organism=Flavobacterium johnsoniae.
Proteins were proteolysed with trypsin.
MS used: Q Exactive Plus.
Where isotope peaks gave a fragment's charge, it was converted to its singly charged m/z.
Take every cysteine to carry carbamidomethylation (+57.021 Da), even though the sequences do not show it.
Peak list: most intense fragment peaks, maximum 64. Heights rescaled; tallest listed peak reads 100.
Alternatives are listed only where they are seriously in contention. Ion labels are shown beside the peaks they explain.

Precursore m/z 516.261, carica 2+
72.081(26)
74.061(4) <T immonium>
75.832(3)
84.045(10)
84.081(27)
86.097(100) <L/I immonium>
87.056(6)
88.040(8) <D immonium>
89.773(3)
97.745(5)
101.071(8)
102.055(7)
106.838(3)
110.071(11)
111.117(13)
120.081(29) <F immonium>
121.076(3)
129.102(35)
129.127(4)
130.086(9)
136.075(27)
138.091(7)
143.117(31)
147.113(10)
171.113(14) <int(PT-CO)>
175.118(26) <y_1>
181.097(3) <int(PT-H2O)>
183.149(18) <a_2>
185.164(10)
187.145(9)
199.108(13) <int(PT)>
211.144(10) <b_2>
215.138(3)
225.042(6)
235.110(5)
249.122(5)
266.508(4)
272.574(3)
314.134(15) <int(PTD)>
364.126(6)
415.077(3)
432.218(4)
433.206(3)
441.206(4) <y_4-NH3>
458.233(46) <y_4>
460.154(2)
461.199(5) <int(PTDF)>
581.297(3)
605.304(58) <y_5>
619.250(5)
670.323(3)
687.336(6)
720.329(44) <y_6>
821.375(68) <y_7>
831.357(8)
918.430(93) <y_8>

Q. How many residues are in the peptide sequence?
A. Its length is 9 residues.

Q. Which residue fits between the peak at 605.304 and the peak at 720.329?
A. For a gap of 115.025, the match is aspartate (D), with residue mass 115.027.

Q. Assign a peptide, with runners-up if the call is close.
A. LPTDFPADR
Certainty: near certain

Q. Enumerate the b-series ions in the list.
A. b2.